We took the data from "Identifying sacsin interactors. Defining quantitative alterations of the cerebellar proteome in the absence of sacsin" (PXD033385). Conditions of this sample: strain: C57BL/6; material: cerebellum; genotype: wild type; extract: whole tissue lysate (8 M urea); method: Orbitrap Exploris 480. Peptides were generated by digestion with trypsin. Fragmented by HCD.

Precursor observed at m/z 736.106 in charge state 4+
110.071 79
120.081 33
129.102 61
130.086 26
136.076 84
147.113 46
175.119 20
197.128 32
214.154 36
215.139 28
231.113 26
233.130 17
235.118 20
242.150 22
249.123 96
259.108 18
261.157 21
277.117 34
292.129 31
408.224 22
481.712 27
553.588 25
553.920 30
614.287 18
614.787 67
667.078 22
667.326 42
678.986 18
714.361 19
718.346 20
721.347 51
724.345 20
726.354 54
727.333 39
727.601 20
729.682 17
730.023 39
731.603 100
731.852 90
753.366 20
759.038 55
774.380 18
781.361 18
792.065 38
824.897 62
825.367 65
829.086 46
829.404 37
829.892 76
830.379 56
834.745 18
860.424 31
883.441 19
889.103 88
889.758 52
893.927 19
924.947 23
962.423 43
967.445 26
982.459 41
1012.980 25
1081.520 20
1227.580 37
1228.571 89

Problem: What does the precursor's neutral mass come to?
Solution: Subtract 1.00728 from the m/z and multiply the result by 4: 2940.395 Da.

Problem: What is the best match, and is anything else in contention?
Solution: {"EFYQVLHTHKPHFMALHC[Carbamidomethyl]QEFGGK": 0.99}

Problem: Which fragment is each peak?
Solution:
ion	m/z
immonium H	110.07
immonium F	120.08
y1-18	129.10
y1-17	130.09
immonium Y	136.08
y1	147.11
int. PH	235.12
a2	249.12
b2-18	259.11
y3	261.16
b2	277.12
int. YQ	292.13
y4	408.22
y8^2	481.71
y14^3	553.59
y14^3+i	553.92
y22^4	667.08
y22^4+i	667.33
y18^3	721.35
p-18^4	731.60
p-17^4	731.85
y19^3	759.04
y13^2	781.36
y20^3	792.07
y7	825.37
y14^2	829.89
y21^3	834.75
y22^3	889.10
y15^2	893.93
b15-18^2	924.95
y8	962.42
y17^2	1012.98
y18^2	1081.52